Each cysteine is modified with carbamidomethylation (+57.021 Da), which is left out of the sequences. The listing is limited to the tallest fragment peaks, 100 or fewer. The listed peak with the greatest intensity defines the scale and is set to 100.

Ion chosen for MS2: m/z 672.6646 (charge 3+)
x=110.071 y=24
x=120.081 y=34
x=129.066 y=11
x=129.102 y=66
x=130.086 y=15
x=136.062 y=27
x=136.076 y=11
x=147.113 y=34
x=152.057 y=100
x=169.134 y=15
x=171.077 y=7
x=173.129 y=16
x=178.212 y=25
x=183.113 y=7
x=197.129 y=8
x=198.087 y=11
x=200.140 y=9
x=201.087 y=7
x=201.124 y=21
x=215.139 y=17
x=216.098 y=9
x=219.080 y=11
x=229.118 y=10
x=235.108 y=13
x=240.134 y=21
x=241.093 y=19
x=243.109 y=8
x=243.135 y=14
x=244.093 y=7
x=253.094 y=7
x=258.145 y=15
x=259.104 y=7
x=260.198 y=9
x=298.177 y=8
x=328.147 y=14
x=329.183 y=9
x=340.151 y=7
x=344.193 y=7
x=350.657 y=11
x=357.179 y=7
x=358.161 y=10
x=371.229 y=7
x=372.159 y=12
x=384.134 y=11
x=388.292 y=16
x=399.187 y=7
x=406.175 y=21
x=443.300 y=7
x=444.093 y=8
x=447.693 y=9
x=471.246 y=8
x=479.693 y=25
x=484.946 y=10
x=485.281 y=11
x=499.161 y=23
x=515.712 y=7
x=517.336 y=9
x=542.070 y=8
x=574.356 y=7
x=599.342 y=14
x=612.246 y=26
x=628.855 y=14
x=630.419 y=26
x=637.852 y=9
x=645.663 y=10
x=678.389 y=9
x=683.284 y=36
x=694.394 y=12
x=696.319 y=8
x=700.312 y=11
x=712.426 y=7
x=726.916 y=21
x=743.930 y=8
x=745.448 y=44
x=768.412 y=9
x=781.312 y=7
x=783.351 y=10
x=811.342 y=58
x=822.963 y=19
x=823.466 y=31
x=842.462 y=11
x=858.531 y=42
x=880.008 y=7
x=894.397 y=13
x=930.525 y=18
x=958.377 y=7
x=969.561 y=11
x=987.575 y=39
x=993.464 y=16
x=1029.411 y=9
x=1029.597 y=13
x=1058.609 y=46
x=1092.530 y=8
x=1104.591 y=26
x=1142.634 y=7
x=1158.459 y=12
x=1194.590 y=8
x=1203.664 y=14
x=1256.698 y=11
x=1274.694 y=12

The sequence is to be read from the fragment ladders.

In neutral form, the 3+ precursor at m/z 672.6646 has a mass of 2014.972 Da.

y ions: C-terminus first, starting mass water plus a proton (19.018):
y1 147.113: +128.095 = K
y2 260.198: +113.085 = L/I
y3 388.292: +128.094 = K
y4 517.336: +129.044 = E
y5 630.419: +113.083 = L/I
y6 745.448: +115.029 = D
y7 858.531: +113.083 = L/I
y8 987.575: +129.044 = E
y9 1058.609: +71.034 = A
What is left from the last y ion to MH+: 957.37 = an unassigned stretch

b ladder from the N-terminus, baseline proton = 1.007:
b ion 384.134: +383.127 = an unassigned stretch
b ion 499.161: +115.027 = D
b ion 612.246: +113.085 = L/I
b ion 683.284: +71.038 = A
b ion 811.342: +128.058 = Q
b ion 958.377: +147.035 = M(+15.99)
b ion 1029.411: +71.034 = A
b ion 1158.459: +129.048 = E

Together the steps give [gap 383.127]DLAQM[Oxidation]AELDLEKLK, with each open stretch written as its mass. I and L are not distinguished.

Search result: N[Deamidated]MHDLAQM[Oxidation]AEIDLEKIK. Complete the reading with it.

383.127 Da is N[Deamidated]MH, whose residues add up to 383.126.
Peptide mass: 2014.970 Da (calculated).

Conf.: firm
Marked peaks:
m/z 147.11: y1
m/z 260.20: y2
m/z 388.29: y3
m/z 517.34: y4
m/z 630.42: y5
m/z 745.45: y6
m/z 858.53: y7
m/z 987.58: y8
m/z 1058.61: y9
m/z 384.13: b3
m/z 499.16: b4
m/z 612.25: b5
m/z 683.28: b6
m/z 811.34: b7
m/z 406.18: b7²⁺
m/z 958.38: b8
m/z 479.69: b8²⁺
m/z 1029.41: b9
m/z 1158.46: b10
m/z 129.10: y1-H2O
m/z 130.09: y1-NH3
m/z 969.56: y8-H2O
m/z 485.28: y8-H2O²⁺
m/z 219.08: a2
m/z 783.35: a7
m/z 340.15: EID-H2O internal
m/z 358.16: EID internal
m/z 371.23: LEK internal
m/z 471.25: EIDL internal
m/z 110.07: imm. H